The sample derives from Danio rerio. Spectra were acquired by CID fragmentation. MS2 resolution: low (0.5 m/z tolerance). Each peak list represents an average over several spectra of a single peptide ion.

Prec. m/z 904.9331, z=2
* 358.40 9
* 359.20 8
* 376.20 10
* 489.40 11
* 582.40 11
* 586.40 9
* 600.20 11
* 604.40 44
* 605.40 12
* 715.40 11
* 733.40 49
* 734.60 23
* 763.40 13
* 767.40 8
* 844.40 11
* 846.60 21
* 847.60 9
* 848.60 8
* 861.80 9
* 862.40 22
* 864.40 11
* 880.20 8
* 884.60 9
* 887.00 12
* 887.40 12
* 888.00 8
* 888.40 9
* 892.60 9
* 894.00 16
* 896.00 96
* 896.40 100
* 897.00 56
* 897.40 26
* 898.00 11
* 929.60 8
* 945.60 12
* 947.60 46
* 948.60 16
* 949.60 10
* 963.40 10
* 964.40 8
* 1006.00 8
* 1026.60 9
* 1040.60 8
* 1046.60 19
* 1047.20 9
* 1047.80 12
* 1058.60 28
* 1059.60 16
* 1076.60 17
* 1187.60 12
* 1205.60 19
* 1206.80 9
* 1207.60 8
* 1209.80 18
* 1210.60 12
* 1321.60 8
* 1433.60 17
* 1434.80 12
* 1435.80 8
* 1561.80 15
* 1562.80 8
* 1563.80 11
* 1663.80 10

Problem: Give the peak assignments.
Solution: y3 at 376.20 | y4 at 489.40 | y5 at 604.40 | y6 at 733.40 | y7 at 846.60 | y8 at 947.60 | y9 at 1046.60 | y10 at 1209.80 | b5 at 600.20 | b6 at 763.40 | b7 at 862.40 | b8 at 963.40 | b9 at 1076.60 | b10 at 1205.60 | b12 at 1433.60 | b13 at 1561.80 | y5-H2O at 586.40 | y6-H2O at 715.40 | y8-H2O at 929.60 | b7-H2O at 844.40 | b9-H2O at 1058.60 | b10-H2O at 1187.60 | precursor-H2O^2 at 896.40 | y6 M+1 at 734.60 | y8 M+1 at 948.60 | b9-H2O M+1 at 1059.60 | b13 M+1 at 1562.80

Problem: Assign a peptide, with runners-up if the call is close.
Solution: DYSAYYVTIEDLQTK
Probability: 99%

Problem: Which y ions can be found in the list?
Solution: y3, y4, y5, y6, y7, y8, y9 and y10.

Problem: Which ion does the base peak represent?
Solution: The peak at m/z 896.40 comes from precursor-H2O^2, that is, the whole peptide after loss of water.

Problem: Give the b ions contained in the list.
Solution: b5, b6, b7, b8, b9, b10, b12 and b13.

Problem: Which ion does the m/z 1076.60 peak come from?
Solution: mz=1076.60; ion=b9; description=the first 9 residues (DYSAYYVTI), charge 1+